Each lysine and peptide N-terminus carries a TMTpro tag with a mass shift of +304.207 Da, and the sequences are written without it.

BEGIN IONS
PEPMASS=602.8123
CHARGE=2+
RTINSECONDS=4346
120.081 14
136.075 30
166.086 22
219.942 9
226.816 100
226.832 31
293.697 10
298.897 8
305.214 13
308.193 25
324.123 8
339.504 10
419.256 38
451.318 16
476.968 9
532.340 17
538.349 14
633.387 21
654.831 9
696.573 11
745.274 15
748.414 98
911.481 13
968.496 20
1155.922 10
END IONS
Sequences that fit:
  NLTDYGAF (confidence 50%)
  NITDYGAF (confidence 50%)
Interpreted peaks under the best match: 166.09 y1, 419.26 b1, 532.34 b2, 633.39 b3, 748.41 b4, 911.48 b5, 968.50 b6, 120.08 imm F, 136.08 imm Y, 305.21 cleaved tag

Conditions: Protein digestion was performed with trypsin. The instrument used was Orbitrap Fusion Lumos.